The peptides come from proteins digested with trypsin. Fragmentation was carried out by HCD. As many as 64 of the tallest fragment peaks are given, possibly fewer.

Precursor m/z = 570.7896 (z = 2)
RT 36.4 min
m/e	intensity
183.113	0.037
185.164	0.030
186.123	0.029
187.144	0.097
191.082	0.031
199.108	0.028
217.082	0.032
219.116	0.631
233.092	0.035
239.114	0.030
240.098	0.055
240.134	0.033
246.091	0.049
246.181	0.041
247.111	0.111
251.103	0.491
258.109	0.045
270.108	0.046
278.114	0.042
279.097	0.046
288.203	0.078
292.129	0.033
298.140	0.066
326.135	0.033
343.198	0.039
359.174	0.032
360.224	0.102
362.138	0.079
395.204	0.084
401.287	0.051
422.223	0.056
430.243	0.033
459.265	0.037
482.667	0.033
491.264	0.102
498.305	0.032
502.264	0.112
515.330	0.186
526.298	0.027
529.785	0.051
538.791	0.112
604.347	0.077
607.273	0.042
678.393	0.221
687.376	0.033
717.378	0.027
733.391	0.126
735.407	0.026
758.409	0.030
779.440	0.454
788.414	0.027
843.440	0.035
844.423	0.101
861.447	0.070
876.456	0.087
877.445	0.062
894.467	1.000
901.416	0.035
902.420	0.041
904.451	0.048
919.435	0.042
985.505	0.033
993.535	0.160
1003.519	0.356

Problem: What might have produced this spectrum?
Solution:
1) M(+15.99)VDTYNLIR - confident, 99%

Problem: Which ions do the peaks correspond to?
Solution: 183.113: b_2-CH4SO+, 217.082: int DT, 219.116: a_2+, 247.111: b_2+, 278.114: int YN, 288.203: y_2+, 298.140: b_3-CH4SO+, 362.138: b_3+, 401.287: y_3+, 498.305: y_4-NH3+, 515.330: y_4+, 538.791: p-CH4SO++, 678.393: y_5+, 779.440: y_6+, 876.456: y_7-H2O+, 877.445: y_7-NH3+, 894.467: y_7+, 993.535: y_8+
Probably mixed in: DYQELMNVK (2+, m/z 570.27): 246.181: y_2+, 279.097: b_2+, 360.224: y_3+, 491.264: y_4+, 604.347: y_5+, 733.391: y_6+, 861.447: y_7+